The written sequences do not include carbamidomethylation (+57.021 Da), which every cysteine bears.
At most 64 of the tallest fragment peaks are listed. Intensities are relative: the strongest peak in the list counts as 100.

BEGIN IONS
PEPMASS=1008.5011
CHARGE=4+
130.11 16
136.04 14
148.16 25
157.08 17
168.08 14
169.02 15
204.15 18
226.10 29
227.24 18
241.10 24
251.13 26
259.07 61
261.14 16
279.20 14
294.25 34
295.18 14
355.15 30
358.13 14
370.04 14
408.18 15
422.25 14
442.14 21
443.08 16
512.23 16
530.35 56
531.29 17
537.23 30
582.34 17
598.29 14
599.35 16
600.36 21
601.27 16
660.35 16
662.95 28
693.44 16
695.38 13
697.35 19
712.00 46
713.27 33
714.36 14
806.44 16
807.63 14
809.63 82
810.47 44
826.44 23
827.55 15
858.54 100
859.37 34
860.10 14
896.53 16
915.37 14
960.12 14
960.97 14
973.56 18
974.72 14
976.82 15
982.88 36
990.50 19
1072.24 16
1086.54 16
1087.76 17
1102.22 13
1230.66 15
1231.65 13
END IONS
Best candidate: unknown

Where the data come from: Sample: Homo sapiens. Spectrometer: Orbitrap Fusion Lumos. The fragment scans are low resolution (about ±0.5 m/z).